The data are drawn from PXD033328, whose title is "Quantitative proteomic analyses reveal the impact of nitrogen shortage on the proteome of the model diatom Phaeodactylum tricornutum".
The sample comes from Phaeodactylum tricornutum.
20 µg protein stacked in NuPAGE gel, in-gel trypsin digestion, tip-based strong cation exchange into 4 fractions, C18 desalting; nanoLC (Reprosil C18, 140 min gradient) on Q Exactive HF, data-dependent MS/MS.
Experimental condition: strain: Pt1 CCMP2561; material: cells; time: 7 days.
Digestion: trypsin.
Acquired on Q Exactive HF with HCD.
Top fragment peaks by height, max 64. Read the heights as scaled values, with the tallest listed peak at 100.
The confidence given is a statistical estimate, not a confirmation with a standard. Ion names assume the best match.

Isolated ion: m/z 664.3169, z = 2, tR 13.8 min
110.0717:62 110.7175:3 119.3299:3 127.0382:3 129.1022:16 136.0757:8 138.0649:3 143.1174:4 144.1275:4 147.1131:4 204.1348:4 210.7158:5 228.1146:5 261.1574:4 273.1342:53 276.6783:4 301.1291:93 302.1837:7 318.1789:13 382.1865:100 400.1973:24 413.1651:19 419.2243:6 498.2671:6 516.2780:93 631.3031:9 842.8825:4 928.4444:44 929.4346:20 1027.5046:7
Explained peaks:
147.1131 → y1
204.1348 → y2
261.1574 → y3
318.1789 → y4
419.2243 → y5
516.2780 → y6
631.3031 → y7
928.4444 → y10
1027.5046 → y11
301.1291 → b2
400.1973 → b3
129.1022 → y1-H2O
498.2671 → y6-H2O
382.1865 → b3-H2O
273.1342 → a2
413.1651 → int(PAED)
110.0717 → imm(H)
136.0757 → imm(Y)
Best hit: HYVPAEDPTGGGK [0.99]
Elemental formula: C58H86N16O20 | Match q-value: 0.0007 | Protein: HMG box domain-containing protein (PTTT1_LOCUS4182, A0A8J9TDQ7) | Protein positions: 36-48 | Protein's organism: Phaeodactylum tricornutum | Residues whose order the peaks leave open: H1-Y2, P4-E6